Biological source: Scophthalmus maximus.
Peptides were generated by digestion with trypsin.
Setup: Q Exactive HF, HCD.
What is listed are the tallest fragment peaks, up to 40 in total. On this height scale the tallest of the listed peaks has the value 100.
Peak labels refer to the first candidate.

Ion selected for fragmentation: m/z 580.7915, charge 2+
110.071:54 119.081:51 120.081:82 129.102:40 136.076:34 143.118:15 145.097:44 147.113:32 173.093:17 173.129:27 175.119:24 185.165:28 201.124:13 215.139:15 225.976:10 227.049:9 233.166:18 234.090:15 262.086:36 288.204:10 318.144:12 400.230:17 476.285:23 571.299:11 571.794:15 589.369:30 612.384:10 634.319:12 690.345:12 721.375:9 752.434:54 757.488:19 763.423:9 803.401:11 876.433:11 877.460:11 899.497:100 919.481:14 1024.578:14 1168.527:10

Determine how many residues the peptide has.
It contains 9 residues.

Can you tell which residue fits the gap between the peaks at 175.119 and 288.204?
The gap amounts to 113.085; the matching residue is leucine or isoleucine (L/I) at residue mass 113.084.

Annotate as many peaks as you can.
[(175.119, "y1 +R"), (288.204, "y2 +I"), (476.285, "y4 +ST"), (589.369, "y5 +L"), (752.434, "y6 +Y"), (899.497, "y7 +F"), (262.086, "b2 +TC[Carbamidomethyl]"), (234.090, "a2"), (571.794, "prec-H2O++"), (173.129, "internal LS-CO"), (201.124, "internal LS"), (215.139, "internal TI"), (120.081, "Imm-F"), (136.076, "Imm-Y")]

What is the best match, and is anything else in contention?
TC[Carbamidomethyl]FYLSTIR
Confidence in the match: 99%

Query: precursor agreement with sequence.
theoretical_mz=580.7921; error=-1.0 ppm.

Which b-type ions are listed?
b2.

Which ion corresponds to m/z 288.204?
It is y2 at m/z 288.204: the last 2 residues (IR), charge 1+.

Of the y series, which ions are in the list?
y1, y2, y4, y5, y6 and y7.